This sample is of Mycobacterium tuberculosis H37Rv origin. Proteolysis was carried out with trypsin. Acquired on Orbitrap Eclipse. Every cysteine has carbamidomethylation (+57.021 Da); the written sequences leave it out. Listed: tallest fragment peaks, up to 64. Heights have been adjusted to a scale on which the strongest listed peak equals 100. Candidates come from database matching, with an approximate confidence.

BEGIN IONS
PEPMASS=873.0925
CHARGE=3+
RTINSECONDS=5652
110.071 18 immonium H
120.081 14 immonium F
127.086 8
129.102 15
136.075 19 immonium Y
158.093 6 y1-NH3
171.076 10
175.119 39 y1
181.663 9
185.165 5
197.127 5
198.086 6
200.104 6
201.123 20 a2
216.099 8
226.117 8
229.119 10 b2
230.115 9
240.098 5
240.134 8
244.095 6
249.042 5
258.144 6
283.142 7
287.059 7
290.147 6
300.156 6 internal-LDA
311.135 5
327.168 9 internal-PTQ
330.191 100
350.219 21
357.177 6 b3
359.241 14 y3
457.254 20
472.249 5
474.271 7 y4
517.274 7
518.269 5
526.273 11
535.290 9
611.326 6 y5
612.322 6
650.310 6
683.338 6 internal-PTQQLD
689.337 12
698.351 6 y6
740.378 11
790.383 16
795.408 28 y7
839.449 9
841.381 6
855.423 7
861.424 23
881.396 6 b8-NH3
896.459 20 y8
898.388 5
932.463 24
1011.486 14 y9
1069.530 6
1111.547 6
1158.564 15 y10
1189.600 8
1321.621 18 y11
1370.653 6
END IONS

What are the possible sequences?
VEQSPTQQLDAVYFDTPSHDLAR - 0.99

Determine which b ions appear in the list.
b2 and b3.

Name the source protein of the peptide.
Uncharacterized protein Rv2226 (Rv2226, P9WLH9), residues 38 to 60.

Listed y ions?
y1, y3, y4, y5, y6, y7, y8, y9, y10 and y11.

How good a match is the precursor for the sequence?
A theoretical m/z of 873.0891 puts the error at +3.8 ppm.